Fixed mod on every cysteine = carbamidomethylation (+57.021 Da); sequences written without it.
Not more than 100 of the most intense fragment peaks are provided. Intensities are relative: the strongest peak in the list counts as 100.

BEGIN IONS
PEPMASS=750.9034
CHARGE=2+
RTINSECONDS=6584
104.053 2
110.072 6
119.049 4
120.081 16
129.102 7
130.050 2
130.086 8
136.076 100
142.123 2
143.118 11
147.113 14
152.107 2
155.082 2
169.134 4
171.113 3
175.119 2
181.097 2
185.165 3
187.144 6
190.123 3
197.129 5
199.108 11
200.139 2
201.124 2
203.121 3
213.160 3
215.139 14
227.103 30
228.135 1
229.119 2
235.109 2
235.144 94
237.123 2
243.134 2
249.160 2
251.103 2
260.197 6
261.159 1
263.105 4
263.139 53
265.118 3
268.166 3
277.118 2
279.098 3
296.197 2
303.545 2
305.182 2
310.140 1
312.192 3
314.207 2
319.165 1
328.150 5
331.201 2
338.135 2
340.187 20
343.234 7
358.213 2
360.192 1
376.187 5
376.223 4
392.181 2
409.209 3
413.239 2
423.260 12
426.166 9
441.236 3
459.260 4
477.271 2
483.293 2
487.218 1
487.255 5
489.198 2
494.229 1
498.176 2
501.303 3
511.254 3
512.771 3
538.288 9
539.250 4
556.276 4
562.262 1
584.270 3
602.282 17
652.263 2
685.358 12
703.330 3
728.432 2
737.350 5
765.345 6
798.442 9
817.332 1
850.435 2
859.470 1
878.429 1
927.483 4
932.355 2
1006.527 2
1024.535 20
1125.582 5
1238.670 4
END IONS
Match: YVLTPEIFDYLK
Confidence: secure
Calculated mass: 1499.7912 Da; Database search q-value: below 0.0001; Protein: UTP--glucose-1-phosphate uridylyltransferase (gtaB, Q99RD4); Protein positions: 207-218; Organism: Staphylococcus aureus; Precursor neutral mass: 1499.792 Da; Residues whose order the peaks leave open: Y1-V2
Annotation: 120.08: imm F; 129.10: y1-H2O; 130.09: y1-NH3; 136.08: imm Y; 147.11: y1; 171.11: internal-TP-CO; 181.10: internal-TP-H2O; 185.17: internal-VL-CO; 187.14: internal-LT-CO; 197.13: internal-LT-H2O; 199.11: internal-TP; 213.16: internal-VL; 215.14: internal-LT; 227.10: internal-PE; 235.11: internal-FD-CO; 235.14: a2; 243.13: internal-EI; 251.10: internal-DY-CO; 260.20: y2; 261.16: internal-IF; 263.11: internal-FD; 263.14: b2; 279.10: internal-DY; 296.20: internal-VLT-H2O; 310.14: internal-TPE-H2O; 312.19: internal-LTP; 314.21: internal-VLT; 328.15: internal-TPE; 340.19: internal-PEI; 358.21: b3-H2O; 376.19: internal-IFD; 376.22: b3; 392.18: internal-DYL; 423.26: y3; 426.17: internal-FDY; 441.24: internal-LTPE; 459.26: b4-H2O; 477.27: b4; 487.26: internal-PEIF; 512.77: y8^2; 538.29: y4; 539.25: internal-IFDY; 602.28: internal-PEIFD; 685.36: y5; 765.35: internal-PEIFDY; 798.44: y6; 927.48: y7; 1006.53: y8-H2O; 1024.54: y8; 1125.58: y9; 1238.67: y10

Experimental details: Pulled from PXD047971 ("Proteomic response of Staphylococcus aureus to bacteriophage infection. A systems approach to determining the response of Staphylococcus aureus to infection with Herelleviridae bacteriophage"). Material from Staphylococcus aureus was analysed. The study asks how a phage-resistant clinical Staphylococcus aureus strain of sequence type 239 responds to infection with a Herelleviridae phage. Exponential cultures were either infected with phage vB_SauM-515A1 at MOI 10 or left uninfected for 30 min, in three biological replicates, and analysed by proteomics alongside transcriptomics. The sample: strain: SA191REV (sequence type 239); material: cells; medium: LB. Cleavage enzyme: trypsin. Acquired on Q Exactive HF.